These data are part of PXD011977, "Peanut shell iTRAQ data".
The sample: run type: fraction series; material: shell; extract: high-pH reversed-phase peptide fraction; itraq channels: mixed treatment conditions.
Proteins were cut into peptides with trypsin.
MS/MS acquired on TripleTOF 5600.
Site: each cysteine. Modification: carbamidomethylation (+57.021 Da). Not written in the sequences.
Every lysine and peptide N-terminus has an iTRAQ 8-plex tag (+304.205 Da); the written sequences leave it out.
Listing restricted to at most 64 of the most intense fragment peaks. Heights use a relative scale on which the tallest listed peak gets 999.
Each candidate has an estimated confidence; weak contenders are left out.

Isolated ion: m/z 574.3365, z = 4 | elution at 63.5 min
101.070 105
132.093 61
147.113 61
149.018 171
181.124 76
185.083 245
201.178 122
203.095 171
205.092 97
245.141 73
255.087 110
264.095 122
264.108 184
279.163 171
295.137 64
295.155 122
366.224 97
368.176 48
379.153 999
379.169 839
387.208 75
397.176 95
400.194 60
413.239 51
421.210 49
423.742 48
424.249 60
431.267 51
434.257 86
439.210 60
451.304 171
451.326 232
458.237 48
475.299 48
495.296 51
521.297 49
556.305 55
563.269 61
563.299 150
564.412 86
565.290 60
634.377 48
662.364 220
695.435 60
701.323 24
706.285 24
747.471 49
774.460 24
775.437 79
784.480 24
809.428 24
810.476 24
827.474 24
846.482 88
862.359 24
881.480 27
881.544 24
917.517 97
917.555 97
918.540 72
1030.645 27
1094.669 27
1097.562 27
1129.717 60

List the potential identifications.
EEVIAALVANVDAMIK, 0.99

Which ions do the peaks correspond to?
451.33 (y(1)), 564.41 (y(2)), 695.44 (y(3)), 434.26 (b(1)), 563.30 (b(2)), 662.36 (b(3)), 775.44 (b(4)), 846.48 (b(5)), 917.52 (b(6)), 634.38 (a(3))

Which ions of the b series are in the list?
b1, b2, b3, b4, b5 and b6.

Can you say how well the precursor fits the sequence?
Using the theoretical m/z of 574.3367, one obtains an error of -0.3 ppm.

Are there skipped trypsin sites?
No missed sites.